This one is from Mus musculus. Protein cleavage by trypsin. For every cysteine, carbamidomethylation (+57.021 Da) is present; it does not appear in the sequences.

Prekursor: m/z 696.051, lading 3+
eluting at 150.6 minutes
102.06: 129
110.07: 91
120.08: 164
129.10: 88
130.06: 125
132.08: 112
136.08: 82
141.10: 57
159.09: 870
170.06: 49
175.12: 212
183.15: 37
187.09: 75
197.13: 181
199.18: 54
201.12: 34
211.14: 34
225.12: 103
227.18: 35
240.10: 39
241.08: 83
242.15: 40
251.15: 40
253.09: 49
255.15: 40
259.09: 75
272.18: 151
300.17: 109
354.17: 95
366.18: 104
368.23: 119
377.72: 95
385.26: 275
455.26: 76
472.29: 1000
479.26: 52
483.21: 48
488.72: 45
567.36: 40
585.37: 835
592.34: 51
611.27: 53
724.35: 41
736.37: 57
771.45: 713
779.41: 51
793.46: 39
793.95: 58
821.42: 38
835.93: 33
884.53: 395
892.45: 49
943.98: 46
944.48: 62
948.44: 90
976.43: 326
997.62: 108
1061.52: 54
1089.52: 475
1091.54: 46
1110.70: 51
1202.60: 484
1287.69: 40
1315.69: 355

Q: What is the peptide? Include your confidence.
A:
  (-17.03)-QLEEQLDHLLLWLSPIR	99%

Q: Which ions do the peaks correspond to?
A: 102.06: immonium E; 110.07: immonium H; 159.09: immonium W; 175.12: y1; 183.15: internal PI-CO; 197.13: a2; 199.18: internal LL-CO; 201.12: internal LS; 211.14: internal PI; 225.12: b2; 227.18: internal LL; 241.08: internal EE-H2O; 242.15: internal QL; 251.15: internal HL; 253.09: internal DH; 259.09: internal EE; 272.18: internal LW-CO; 300.17: internal LW; 354.17: b3; 366.18: internal LDH; 368.23: y3-NH3; 377.72: y6-NH3²⁺; 385.26: y3; 455.26: y4-NH3; 472.29: y4; 479.26: internal LDHL; 483.21: b4; 488.72: b8²⁺; 567.36: y5-H2O; 585.37: y5; 611.27: b5; 724.35: b6; 771.45: y6; 793.46: y13-H2O²⁺; 793.95: y13-NH3²⁺; 884.53: y7; 948.44: a8; 976.43: b8; 997.62: y8; 1061.52: a9; 1089.52: b9; 1110.70: y9; 1202.60: b10; 1287.69: a11; 1315.69: b11

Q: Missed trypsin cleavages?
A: No.

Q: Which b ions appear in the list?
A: b2, b3, b4, b5, b6, b8, b9, b10 and b11.

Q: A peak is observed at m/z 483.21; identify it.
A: At m/z 483.21 the ion is b4, which denotes the first 4 residues (QLEE), charge 1+.